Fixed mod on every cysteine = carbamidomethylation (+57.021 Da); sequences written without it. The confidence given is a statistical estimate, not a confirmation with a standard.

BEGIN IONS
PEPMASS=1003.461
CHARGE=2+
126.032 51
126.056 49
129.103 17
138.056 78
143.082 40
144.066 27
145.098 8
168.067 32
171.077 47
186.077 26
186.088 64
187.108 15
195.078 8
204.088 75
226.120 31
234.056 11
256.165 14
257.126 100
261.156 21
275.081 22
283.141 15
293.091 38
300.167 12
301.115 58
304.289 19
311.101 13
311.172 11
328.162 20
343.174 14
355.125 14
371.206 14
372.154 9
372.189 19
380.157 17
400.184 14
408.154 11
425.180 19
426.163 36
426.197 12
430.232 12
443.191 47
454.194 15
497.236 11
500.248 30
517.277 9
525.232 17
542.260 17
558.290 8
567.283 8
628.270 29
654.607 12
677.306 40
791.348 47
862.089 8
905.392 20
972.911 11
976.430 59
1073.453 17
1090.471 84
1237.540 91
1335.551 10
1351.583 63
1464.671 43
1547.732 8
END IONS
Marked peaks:
ion	m/z
y2 +NK	261.156
y4 +QQ	517.277
y5 +C	677.306
y6 +N	791.348
y7 +N	905.392
y8 +A	976.430
y9 +N	1090.471
y10 +F	1237.540
y11 +N	1351.583
y12 +L	1464.671
b2 +AA	143.082
b3 +N	257.126
b4 +A	328.162
b5 +D	443.191
b6 +V	542.260
y1-H2O	129.103
y3-H2O	371.206
y3-NH3	372.189
y4-NH3	500.248
y9-NH3	1073.453
b5-H2O	425.180
b5-NH3	426.163
b6-NH3	525.232
a4	300.167
int AN	186.088
int NC	275.081
int NAD	301.115
int ANAD	372.154
int NADV	400.184
Possible sequences: {"AANADVLNFNANNCQQNK": "almost certain, 99%"}
Explained intensity: 58%
Bonds covered: 14 of 17
Protein: Uncharacterized protein (A0A913YMP7)
Residues: 115-132
Order not fixed by the main ion series: N17-K18

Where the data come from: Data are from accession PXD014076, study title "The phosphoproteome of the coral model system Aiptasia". Taxonomy: Exaiptasia diaphana. Experimental condition: material: whole anemones; extract: TiO2 phosphopeptide enrichment after high pH fractionation. The proteins underwent trypsin digestion. The software merged each recognised isotope cluster into one peak at charge 1.